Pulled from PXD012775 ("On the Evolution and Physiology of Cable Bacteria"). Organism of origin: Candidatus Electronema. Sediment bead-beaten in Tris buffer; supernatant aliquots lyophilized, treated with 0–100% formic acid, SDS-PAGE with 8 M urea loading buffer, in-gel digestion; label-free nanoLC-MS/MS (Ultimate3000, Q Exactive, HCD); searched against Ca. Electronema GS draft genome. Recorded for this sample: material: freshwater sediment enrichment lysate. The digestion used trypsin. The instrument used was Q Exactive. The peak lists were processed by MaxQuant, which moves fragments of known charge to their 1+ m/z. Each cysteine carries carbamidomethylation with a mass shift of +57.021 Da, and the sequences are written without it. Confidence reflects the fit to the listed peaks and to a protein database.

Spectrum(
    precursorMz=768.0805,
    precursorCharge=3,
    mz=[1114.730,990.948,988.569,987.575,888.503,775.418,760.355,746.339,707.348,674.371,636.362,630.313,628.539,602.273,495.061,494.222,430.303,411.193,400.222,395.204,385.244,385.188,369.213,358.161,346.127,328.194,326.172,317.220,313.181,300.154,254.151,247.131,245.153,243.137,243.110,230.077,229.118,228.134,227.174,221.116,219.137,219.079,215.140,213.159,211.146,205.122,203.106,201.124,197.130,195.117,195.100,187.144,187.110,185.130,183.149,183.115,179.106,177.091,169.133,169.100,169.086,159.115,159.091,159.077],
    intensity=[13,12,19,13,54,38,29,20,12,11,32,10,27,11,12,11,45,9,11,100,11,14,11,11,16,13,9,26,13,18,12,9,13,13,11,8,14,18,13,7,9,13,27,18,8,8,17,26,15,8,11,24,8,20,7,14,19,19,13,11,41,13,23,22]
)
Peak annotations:
317.220	y3+
159.115	y3++
430.303	y4+
674.371	y6+
775.418	y7+
888.503	y8+
987.575	y9+
219.079	b2+
760.355	b7+
243.110	int. GGQ
300.154	int. DIA
346.127	int. TED
358.161	int. LED
385.244	int. AVLT
Possible peptides:
  AM[Oxidation]LEDIAVLTGGQVITEDIGIK (strong)
Mass error: +2.6 ppm
Backbone bonds with an ion: 8 of 21
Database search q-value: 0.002
Source protein: Chaperonin GroEL (groEL, A0A521G0A1)
Order not shown by the fragments: A1-M2, L3-A7, V8-Q13, E17-D18, G20-K22